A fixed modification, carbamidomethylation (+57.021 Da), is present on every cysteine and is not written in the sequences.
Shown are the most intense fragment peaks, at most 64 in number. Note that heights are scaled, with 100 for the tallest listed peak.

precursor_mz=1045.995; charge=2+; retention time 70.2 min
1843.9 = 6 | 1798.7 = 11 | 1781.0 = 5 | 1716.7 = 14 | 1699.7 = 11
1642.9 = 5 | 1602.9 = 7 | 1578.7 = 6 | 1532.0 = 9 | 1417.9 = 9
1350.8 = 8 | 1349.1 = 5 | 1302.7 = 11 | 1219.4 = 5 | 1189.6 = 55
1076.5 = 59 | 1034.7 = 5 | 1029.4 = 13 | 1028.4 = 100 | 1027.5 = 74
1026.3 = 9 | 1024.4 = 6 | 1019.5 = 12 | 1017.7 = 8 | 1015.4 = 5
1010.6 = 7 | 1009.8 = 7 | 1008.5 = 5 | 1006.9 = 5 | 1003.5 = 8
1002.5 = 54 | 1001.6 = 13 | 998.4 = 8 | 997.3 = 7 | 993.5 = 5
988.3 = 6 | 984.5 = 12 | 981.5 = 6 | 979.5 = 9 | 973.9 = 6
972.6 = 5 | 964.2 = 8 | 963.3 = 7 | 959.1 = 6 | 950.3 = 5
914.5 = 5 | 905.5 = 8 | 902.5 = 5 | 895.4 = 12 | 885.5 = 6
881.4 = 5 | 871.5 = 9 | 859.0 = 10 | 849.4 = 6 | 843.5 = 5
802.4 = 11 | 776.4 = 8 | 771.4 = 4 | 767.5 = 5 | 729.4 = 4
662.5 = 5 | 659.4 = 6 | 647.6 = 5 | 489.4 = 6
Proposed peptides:
#1 SSTVNANDILGNEENDGITK [confident, 99%]
Mods: none; Intensity explained: 43%; Measured neutral mass: 2089.975 Da
Labelled peaks:
1076.5: y_10
1189.6: y_11
1002.5: y_19^2
1716.7: y_16
1001.6: y_9-18
1019.5: y_9
1302.7: y_12
1699.7: y_16-17
859.0: y_16^2
1417.9: y_13
1532.0: y_14
776.4: y_7
905.5: y_8
998.4: b_10-17
1602.9: y_15
959.1: y_18^2
885.5: b_9-17
1843.9: b_18
489.4: b_5
1015.4: b_10
902.5: b_9
771.4: b_8-18

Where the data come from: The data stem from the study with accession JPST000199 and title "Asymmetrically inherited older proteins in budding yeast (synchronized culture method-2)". This sample is of Saccharomyces cerevisiae origin. Sample details: run type: fraction series; material: mother cells; time: one synchronized cell cycle from virgin G1 cells; fraction: 2. The digesting enzyme was trypsin. Acquisition was done on LTQ Orbitrap. The fragment scans are low resolution (about ±0.5 m/z).